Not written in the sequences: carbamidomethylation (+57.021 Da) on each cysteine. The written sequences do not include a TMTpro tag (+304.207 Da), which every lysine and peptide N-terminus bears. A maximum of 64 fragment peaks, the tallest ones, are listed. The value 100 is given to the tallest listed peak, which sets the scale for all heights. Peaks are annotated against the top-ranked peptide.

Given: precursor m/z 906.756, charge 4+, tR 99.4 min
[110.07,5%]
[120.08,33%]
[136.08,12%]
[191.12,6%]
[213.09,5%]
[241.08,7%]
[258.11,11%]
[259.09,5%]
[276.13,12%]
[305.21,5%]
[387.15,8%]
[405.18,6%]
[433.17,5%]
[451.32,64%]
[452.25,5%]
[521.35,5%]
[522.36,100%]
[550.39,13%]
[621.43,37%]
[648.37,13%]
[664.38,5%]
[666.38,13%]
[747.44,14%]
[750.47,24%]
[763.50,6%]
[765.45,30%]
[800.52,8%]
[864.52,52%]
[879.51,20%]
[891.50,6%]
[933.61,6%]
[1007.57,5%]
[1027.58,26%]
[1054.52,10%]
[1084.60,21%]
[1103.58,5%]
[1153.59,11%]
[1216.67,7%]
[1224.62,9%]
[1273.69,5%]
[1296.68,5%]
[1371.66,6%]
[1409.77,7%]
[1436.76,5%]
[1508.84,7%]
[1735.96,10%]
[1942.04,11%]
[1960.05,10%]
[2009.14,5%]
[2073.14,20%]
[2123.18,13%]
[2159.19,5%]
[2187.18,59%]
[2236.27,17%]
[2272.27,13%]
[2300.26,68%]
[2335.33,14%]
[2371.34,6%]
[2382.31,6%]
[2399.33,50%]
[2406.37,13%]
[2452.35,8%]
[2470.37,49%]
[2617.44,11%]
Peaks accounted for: 451.32 [y1 +K], 522.36 [y2 +A], 621.43 [y3 +V], 750.47 [y4 +E], 879.51 [y5 +E], 1007.57 [y6 +Q], 452.25 [b1 +M[Oxidation]], 666.38 [b3 +IT], 765.45 [b4 +V], 864.52 [b5 +V], 1027.58 [b6 +Y], 1084.60 [b7 +G], 1296.68 [b9 +PD], 1409.77 [b10 +L], 1508.84 [b11 +V], 1735.96 [b13 +NI], 1960.05 [b15 +SH], 2073.14 [b16 +L], 2187.18 [b17 +N], 2300.26 [b18 +L], 2399.33 [b19 +V], 2470.37 [b20 +A], 2617.44 [b21 +F], 648.37 [b3-H2O], 747.44 [b4-H2O], 800.52 [b5-CH4SO], 1942.04 [b15-H2O], 2009.14 [b16-CH4SO], 2123.18 [b17-CH4SO], 2236.27 [b18-CH4SO], 2335.33 [b19-CH4SO], 2382.31 [b19-NH3], 2406.37 [b20-CH4SO], 2452.35 [b20-H2O], 2159.19 [a17], 2272.27 [a18], 2371.34 [a19], 213.09 [internal-PD], 241.08 [internal-EE-H2O], 258.11 [internal-QE], 259.09 [internal-EE], 276.13 [internal-FQ], 387.15 [internal-QEE], 405.18 [internal-FQE], 433.17 [internal-YGPD], 110.07 [imm(H)], 120.08 [imm(F)], 136.08 [imm(Y)], 305.21 [tag ion]
Putative IDs:
#1 M[Oxidation]ITVVYGPDLVNISHLNLVAFQEEVAK	99%
Modified residues: oxidation on M1
Calculated mass: 3622.9930 Da
Share of listed intensity explained: 90%
Bond coverage: 22 of 26
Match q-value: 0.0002
Species: Rattus norvegicus

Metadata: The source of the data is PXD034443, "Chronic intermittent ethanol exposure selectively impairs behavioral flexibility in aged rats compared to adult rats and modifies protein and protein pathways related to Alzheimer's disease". The sample is from Rattus norvegicus. The sample: material: hippocampus; time: young adult (8 weeks old at start); tmt mix: ethanol gavage and water gavage rats; fraction: 10. Peptides were generated by digestion with trypsin. Spectra from Q Exactive HF.